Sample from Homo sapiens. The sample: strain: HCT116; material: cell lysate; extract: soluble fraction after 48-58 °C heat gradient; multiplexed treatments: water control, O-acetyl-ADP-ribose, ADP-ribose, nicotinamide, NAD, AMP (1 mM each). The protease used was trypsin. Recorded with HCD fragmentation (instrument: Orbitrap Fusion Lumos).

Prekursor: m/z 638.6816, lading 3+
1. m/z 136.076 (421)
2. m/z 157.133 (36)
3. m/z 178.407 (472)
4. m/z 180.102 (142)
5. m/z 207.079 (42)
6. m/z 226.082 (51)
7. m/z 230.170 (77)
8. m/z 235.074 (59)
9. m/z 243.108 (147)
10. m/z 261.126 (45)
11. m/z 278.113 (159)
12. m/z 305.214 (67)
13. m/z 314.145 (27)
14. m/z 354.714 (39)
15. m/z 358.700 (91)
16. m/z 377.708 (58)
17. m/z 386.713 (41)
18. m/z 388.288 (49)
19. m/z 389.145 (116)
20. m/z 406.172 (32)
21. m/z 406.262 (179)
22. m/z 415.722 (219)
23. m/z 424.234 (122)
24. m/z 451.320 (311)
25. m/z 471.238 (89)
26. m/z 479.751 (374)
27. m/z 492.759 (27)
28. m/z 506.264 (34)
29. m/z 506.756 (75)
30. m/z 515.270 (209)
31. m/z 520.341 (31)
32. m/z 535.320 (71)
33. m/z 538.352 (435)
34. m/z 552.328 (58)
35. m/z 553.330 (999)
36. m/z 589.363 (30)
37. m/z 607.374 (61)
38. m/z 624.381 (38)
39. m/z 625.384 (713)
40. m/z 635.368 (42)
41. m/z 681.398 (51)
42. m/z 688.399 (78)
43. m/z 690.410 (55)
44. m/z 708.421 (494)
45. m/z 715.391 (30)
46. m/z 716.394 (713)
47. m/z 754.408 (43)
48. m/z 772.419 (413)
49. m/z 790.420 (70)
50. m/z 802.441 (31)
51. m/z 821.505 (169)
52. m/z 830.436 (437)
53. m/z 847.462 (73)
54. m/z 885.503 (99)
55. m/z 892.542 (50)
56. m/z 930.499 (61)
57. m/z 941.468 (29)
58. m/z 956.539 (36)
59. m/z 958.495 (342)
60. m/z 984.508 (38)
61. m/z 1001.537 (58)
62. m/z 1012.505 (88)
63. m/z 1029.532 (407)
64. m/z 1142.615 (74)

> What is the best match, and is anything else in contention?
[TMTpro]-TFYNQAIM[Oxidation]SSK[TMTpro] 99%

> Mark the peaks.
136.076 imm(Y), 207.079 int. M[Oxidation]S-CO, 235.074 int. M[Oxidation]S, 243.108 int. NQ, 261.126 int. IM[Oxidation], 278.113 int. YN, 305.214 cleaved tag, 314.145 int. NQA, 354.714 y4-CH4SO²⁺, 377.708 y4-H2O²⁺, 386.713 y4²⁺, 406.172 int. YNQ, 406.262 b1, 451.320 y1, 520.341 y2-H2O, 535.320 b2-H2O, 538.352 y2, 553.330 b2, 607.374 y3-H2O, 625.384 y3, 688.399 a3, 708.421 y4-CH4SO, 716.394 b3, 754.408 y4-H2O, 772.419 y4, 802.441 a4, 821.505 y5-CH4SO, 830.436 b4, 885.503 y5, 892.542 y6-CH4SO, 930.499 a5, 941.468 b5-NH3, 956.539 y6, 958.495 b5, 1001.537 a6, 1012.505 b6-NH3, 1029.532 b6, 1142.615 b7

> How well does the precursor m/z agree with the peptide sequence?
The expected m/z is 638.6811, making the error +0.8 ppm.